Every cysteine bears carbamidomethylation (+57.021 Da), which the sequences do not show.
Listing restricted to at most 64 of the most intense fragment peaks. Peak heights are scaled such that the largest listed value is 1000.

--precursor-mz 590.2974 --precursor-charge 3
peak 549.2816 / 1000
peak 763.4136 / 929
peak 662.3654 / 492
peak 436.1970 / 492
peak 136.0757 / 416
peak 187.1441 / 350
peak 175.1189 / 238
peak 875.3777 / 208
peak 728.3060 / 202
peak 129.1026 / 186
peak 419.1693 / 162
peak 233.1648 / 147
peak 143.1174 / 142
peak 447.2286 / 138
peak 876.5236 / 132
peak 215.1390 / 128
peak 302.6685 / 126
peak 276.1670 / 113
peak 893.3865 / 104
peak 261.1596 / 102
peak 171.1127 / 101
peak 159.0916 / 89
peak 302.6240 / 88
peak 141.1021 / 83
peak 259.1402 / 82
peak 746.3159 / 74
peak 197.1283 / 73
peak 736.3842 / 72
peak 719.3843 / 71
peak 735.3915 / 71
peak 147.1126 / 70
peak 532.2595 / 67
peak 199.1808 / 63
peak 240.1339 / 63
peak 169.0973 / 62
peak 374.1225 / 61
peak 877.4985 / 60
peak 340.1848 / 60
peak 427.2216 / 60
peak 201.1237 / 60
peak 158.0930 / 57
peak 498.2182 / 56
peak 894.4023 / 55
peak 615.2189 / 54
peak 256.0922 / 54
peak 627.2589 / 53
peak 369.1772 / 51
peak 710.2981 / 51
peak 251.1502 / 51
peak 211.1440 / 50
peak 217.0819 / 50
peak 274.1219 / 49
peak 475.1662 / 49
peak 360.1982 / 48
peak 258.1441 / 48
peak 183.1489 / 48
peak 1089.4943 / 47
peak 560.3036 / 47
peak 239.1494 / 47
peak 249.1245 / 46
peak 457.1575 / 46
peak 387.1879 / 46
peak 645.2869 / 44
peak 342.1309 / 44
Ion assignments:
mz,ion
175.12,y1+ +R
276.17,y2+ +T
436.20,y3+ +C
549.28,y4+ +L
662.37,y5+ +I
763.41,y6+ +T
171.11,b2+ +LG
387.19,b4+ +TD
746.32,b7+ +EET
893.39,b8+ +F
158.09,y1-NH3+
259.14,y2-NH3+
419.17,y3-NH3+
532.26,y4-NH3+
369.18,b4-H2O+
498.22,b5-H2O+
627.26,b6-H2O+
728.31,b7-H2O+
875.38,b8-H2O+
143.12,a2+
187.14,IT-CO internal
197.13,IT-H2O internal
215.14,IT internal
217.08,TD internal
233.16,FI-CO internal
249.12,TF internal
261.16,FI internal
274.12,LC internal
374.12,DEE internal
475.17,TDEE internal
Sequences that fit:
1. LGTDEETFITILCTR (prob. 0.99)
Molecular formula: C76H125N19O27S
Precursor error: -0.5 ppm
Explained intensity: 68%
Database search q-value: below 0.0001
Measured neutral mass: 1767.870 Da

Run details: Sample species: Echinococcus multilocularis. Experimental condition: material: metacestode vesicle tissue; method: nanoLC C18, Q Exactive, data-dependent label-free. Digested with trypsin. Fragmentation mode: HCD.